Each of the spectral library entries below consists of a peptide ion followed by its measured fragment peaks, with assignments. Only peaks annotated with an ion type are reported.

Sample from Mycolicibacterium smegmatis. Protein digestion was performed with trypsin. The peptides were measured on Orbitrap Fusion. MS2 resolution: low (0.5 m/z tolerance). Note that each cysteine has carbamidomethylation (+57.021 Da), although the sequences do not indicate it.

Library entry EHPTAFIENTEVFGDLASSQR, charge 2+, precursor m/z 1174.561
- 175.15; 80 (y1)
- 249.10; 62 (b2-H2O)
- 267.17; 100 (b2)
- 390.24; 40 (y3)
- 447.16; 22 (b4-H2O)
- 518.21; 46 (b5-H2O)
- 536.34; 24 (b5)
- 661.38; 80 (y6)
- 683.34; 27 (b6)
- 796.46; 30 (b7)
- 833.43; 57 (y8)
- 980.50; 79 (y9)
- 1041.79; 33 (y19++)
- 1061.54; 32 (y10-H2O)
- 1079.67; 23 (y10)
- 1165.85; 39 (precursor-H2O++)
- 1208.62; 29 (y11)
- 1309.71; 26 (y12)
- 1423.78; 22 (y13)
Reliability: almost certain, 99%

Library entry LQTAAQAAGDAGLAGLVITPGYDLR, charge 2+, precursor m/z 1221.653
- 136.10; 27 (immonium Y)
- 157.06; 20 (y1-H2O)
- 175.13; 50 (y1)
- 242.13; 39 (b2)
- 288.22; 100 (y2)
- 325.17; 27 (b3-H2O)
- 396.17; 25 (b4-H2O)
- 613.37; 18 (b6)
- 720.34; 88 (y6)
- 721.41; 54 (y6 M+1)
- 738.41; 21 (b8-NH3)
- 821.50; 48 (y7)
- 822.43; 27 (y7 M+1)
- 934.56; 27 (y8)
- 1033.58; 39 (y9)
- 1203.74; 33 (y11)
- 1204.67; 25 (y11 M+1)
- 1274.74; 21 (y12)
- 1444.84; 18 (y14)
Reliability: almost certain, 99%

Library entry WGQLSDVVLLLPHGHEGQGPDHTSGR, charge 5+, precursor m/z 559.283
- 157.04; 24 (y1-H2O)
- 159.11; 60 (immonium W)
- 355.17; 15 (b3-NH3)
- 413.84; 29 (y8++)
- 485.13; 24 (b4)
- 491.38; 100 (y14+++)
- 639.38; 61 (y12++)
- 667.62; 45 (y13++)
- 687.27; 31 (b6)
- 736.37; 30 (y14++)
- 769.34; 27 (y7)
- 785.09; 96 (y15++)
- 826.43; 23 (y8)
- 841.55; 16 (y16++)
- 898.18; 21 (y17++)
- 1011.44; 17 (y10)
Reliability: almost certain, 99%

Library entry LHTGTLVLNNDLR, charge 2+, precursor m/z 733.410
- 175.14; 29 (y1)
- 251.18; 100 (b2)
- 288.24; 55 (y2)
- 352.19; 16 (b3)
- 623.36; 11 (b6)
- 631.27; 10 (y5)
- 668.07; 34 (y12-H2O++)
- 677.04; 26 (y12++)
- 722.35; 10 (b7)
- 724.80; 41 (precursor-H2O++)
- 843.55; 17 (y7)
- 1114.61; 26 (y10)
- 1115.63; 21 (y10 M+1)
- 1215.71; 32 (y11)
Reliability: almost certain, 99%